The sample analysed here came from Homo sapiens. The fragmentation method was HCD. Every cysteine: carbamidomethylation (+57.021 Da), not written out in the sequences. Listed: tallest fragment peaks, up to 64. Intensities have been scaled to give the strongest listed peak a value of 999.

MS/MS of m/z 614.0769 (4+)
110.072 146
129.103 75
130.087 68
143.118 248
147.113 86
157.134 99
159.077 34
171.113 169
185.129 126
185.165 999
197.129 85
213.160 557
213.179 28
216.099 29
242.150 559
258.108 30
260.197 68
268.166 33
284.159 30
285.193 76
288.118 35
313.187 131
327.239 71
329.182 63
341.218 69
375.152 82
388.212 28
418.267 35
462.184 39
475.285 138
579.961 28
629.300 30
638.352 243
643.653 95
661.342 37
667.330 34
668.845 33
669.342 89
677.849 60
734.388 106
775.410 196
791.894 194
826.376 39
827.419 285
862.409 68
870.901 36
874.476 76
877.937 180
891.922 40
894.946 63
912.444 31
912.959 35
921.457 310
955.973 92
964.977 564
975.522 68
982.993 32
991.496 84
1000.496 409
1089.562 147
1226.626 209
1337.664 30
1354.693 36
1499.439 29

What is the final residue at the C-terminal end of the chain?
Lysine, written K.

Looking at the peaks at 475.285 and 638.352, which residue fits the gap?
Between the peaks lies a gap of 163.067, matching tyrosine (Y), for which the residue mass is 163.063.

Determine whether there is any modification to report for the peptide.
No, none.

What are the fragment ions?
147.113: y1 +K
260.197: y2 +L
418.267: y4 +SA
475.285: y5 +G
638.352: y6 +Y
775.410: y7 +H
388.212: y7^2
874.476: y8 +V
975.522: y9 +T
1089.562: y10 +N
1226.626: y11 +H
1354.693: y12 +Q
677.849: y12^2
734.388: y13^2 +I
791.894: y14^2 +D
827.419: y15^2 +A
877.937: y16^2 +T
921.457: y17^2 +S
964.977: y18^2 +S
643.653: y18^3
1000.496: y19^2 +A
667.330: y19^3
213.160: b2 +VL
341.218: b4 +AG
129.103: y1-H2O
130.087: y1-NH3
1337.664: y12-NH3
668.845: y12-H2O^2
669.342: y12-NH3^2
912.444: y17-H2O^2
912.959: y17-NH3^2
955.973: y18-H2O^2
991.496: y19-H2O^2
185.165: a2
143.118: GL-CO internal
157.134: LA-CO internal
159.077: AS internal
171.113: GL internal
185.129: LA internal
216.099: NT internal
242.150: IQ internal
288.118: TAD internal
313.187: AGLA internal
329.182: GLAS internal
375.152: STAD internal
110.072: Imm-H

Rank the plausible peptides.
VLAGLASSTADIQHNTVHYGSALK
How sure: almost certain, 99%

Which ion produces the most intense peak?
For m/z 185.165, the assignment is a2: the first 2 residues (VL), charge 1+, minus CO.

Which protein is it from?
Carbohydrate sulfotransferase 8 (CHST8, Q9H2A9), residues 211 to 234.

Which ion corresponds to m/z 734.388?
m/z 734.388: y13^2, the last 13 residues (IQHNTVHYGSALK), charge 2+.